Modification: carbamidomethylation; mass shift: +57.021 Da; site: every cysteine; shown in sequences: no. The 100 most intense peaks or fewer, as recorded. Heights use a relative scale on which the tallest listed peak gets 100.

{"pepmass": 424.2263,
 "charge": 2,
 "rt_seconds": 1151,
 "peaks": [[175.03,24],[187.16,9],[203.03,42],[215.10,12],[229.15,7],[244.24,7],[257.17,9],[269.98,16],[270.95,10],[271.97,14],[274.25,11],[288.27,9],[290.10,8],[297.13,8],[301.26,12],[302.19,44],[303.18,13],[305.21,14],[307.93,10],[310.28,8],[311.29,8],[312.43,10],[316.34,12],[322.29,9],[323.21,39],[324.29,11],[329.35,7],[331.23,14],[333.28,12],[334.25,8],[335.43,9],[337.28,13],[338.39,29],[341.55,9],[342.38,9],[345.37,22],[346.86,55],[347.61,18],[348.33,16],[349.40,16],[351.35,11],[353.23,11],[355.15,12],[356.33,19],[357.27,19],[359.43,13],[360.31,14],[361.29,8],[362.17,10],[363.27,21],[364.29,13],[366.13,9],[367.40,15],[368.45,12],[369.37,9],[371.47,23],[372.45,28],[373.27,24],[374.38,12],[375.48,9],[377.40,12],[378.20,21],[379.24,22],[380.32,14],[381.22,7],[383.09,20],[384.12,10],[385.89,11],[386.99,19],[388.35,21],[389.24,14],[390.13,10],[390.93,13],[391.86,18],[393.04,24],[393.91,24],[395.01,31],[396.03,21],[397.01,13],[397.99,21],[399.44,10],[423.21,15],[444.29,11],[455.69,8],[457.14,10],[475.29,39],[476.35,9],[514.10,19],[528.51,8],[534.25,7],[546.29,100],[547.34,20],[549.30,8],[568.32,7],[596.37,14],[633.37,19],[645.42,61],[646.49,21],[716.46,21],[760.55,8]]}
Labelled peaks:
* 303.18 = y2 +QR
* 475.29 = y4 +AT
* 546.29 = y5 +A
* 645.42 = y6 +V
* 323.21 = y6 2+
* 716.46 = y7 +A
* 203.03 = b2 +MA
* 302.19 = b3 +V
* 444.29 = b5 +AA
* 229.15 = y4-H2O 2+
* 175.03 = a2 or y1
* 476.35 = y4 iso1
* 547.34 = y5 iso1
* 646.49 = y6 iso1
Plausible peptides: {"MAVAATQR": "very high, 99%"}
Mods: none; Calculated mass: 846.4382 Da; Error: -0.1 ppm; Matched intensity: 27%; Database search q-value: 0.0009; Protein: T-complex protein 1 subunit gamma (TCDM_05217, V5BNS0); Precursor neutral mass: 846.438 Da; Order not shown by the fragments: Q7-R8

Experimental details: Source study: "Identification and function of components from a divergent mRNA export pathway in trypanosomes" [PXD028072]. The sample originates from Trypanosoma cruzi Dm28c. Conditions of this sample: strain: Dm28c; genotype: wild type. Proteolytic enzyme: trypsin. The mass spectrometer used for acquisition was LTQ Orbitrap XL ETD. The fragment scans are low resolution (about ±0.5 m/z).